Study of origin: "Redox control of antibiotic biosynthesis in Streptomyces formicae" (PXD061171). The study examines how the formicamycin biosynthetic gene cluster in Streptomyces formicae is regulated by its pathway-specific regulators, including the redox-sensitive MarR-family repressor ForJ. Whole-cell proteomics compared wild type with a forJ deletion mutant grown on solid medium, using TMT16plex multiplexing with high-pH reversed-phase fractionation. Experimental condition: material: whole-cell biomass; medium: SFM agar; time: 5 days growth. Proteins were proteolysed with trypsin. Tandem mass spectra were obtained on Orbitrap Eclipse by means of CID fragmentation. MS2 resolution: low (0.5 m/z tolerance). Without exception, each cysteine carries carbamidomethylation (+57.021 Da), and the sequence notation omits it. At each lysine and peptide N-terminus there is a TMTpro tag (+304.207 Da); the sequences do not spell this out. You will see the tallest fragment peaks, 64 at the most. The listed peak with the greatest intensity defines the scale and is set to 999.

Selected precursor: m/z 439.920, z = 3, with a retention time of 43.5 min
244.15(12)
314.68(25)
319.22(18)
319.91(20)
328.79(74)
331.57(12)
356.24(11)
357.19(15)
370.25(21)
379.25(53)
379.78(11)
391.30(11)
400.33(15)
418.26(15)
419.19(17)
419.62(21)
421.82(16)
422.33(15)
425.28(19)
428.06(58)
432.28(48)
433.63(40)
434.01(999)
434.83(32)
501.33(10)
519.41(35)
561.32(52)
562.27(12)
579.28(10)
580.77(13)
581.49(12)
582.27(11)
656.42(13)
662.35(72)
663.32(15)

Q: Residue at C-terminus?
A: Arginine (R)

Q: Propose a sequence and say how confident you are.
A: ITHTEISGR, probability 0.99

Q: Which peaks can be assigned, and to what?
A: 328.79 b(3)^2+, 370.25 b(4)-18^2+, 379.25 b(4)^2+, 432.28 y(4), 434.01 prec-18^3+, 519.41 b(2), 561.32 y(5), 562.27 y(5) M+1, 662.35 y(6), 663.32 y(6) M+1

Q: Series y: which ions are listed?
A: y4, y5 and y6.